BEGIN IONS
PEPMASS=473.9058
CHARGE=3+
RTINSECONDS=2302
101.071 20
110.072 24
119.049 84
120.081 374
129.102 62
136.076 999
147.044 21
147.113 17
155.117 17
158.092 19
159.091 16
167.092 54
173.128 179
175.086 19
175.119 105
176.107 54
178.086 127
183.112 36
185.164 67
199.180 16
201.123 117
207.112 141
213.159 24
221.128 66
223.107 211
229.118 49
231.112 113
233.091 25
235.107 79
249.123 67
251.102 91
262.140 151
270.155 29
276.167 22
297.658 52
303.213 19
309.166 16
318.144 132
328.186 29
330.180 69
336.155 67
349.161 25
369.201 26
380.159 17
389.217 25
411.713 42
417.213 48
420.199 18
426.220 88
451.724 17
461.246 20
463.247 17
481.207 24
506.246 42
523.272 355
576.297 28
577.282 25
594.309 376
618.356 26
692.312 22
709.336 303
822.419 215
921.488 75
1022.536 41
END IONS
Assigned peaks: 175.119 is y1+, 369.201 is y2+, 426.220 is y3+, 523.272 is y4+, 262.140 is y4++, 594.309 is y5+, 297.658 is y5++, 709.336 is y6+, 822.419 is y7+, 411.713 is y7++, 921.488 is y8+, 461.246 is y8++, 1022.536 is y9+, 251.102 is b2+, 158.092 is y1-NH3+, 506.246 is y4-NH3+, 577.282 is y5-NH3+, 692.312 is y6-NH3+, 576.297 is y10-H2O++, 233.091 is b2-H2O+, 380.159 is b3-H2O+, 481.207 is b4-H2O+, 223.107 is a2+, 173.128 is internal-TV-CO, 183.112 is internal-TV-H2O, 185.164 is internal-VI-CO, 201.123 is internal-TV, 207.112 is internal-SF-CO, 213.159 is internal-VI, 221.128 is internal-FT-CO, 229.118 is internal-ID, 231.112 is internal-FT-H2O, 235.107 is internal-SF, 249.123 is internal-FT, 318.144 is internal-SFT-H2O, 328.186 is internal-VID, 336.155 is internal-SFT, 349.161 is internal-PGH[+57.0215], 420.199 is internal-APGH[+57.0215], 110.072 is immonium H, 120.081 is immonium F, 136.076 is immonium Y
Candidates:
1. YSFTVIDAPGH[+57.0215]R (probable, 90%)
PTMs: carbamidomethylation on H11; Formula: C64H94N18O19; Calculated mass: 1418.6943 Da; Intensity explained: 86%; Backbone bonds with an ion: 10 of 11; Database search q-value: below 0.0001; Species: Phaeodactylum tricornutum

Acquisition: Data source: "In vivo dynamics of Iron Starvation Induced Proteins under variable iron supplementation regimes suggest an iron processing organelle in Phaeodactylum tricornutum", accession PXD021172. Sample species: Phaeodactylum tricornutum. Conditions of this sample: material: cells. Digest: trypsin. Instrument used: Q Exactive Plus.